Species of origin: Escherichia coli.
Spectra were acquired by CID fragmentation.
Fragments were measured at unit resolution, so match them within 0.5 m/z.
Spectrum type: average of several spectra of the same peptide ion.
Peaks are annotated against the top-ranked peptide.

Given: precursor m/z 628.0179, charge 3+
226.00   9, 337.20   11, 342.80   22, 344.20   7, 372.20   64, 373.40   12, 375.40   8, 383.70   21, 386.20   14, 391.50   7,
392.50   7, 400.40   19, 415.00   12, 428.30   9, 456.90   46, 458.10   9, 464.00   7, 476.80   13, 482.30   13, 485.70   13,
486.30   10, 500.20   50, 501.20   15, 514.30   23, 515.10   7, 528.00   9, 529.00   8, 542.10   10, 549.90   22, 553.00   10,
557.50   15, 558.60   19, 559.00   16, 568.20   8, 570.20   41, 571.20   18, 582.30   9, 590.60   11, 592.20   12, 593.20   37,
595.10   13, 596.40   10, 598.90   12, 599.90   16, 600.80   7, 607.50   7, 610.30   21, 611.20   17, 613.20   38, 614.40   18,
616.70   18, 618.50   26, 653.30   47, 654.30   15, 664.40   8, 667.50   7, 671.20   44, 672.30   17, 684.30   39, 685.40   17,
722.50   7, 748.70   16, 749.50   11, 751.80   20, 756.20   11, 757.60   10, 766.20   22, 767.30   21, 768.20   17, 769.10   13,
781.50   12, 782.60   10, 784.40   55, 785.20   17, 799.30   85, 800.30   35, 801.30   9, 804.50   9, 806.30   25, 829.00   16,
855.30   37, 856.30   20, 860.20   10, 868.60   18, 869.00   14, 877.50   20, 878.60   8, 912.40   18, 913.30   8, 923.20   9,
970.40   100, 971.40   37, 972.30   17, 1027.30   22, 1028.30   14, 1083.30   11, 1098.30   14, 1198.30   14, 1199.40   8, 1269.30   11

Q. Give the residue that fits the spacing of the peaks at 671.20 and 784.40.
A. The difference is 113.20, which corresponds to leucine or isoleucine (L/I), residue mass 113.08.

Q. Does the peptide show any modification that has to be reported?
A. The answer is no.

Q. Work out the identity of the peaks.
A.
| m/z | ion |
|---|---|
| 372.20 | y3 +PQK |
| 500.20 | y4 +K |
| 613.20 | y5 +L |
| 684.30 | y6 +A |
| 799.30 | y7 +D |
| 912.40 | y8 +I |
| 456.90 | y8(2+) |
| 514.30 | y9(2+) +D |
| 549.90 | y10(2+) +A |
| 806.30 | y15(2+) |
| 570.20 | b5 |
| 671.20 | b6 +T |
| 784.40 | b7 +L |
| 855.30 | b8 +A |
| 428.30 | b8(2+) |
| 970.40 | b9 +D |
| 485.70 | b9(2+) |
| 599.90 | b11(2+) +ID |
| 804.50 | b15(2+) |
| 868.60 | b16(2+) +Q |
| 653.30 | b6-H2O |
| 476.80 | b9-H2O(2+) |
| 542.10 | b10(2+) or a5 |
| 373.40 | y3 isotope |
| 501.20 | y4 isotope |
| 571.20 | b5 isotope |
| 654.30 | b6-H2O isotope |
| 672.30 | b6 isotope |
| 685.40 | y6 isotope |
| 800.30 | y7 isotope |
| 856.30 | b8 isotope |
| 913.30 | y8 isotope |
| 971.40 | b9 isotope |

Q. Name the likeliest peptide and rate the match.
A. RNDALTLADIDALKPQK, 99%

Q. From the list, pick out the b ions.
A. b5, b6, b7, b8, b9, b11, b15 and b16.

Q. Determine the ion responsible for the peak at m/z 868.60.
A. m/z 868.60 is identified as b16(2+), representing the first 16 residues (RNDALTLADIDALKPQ), charge 2+.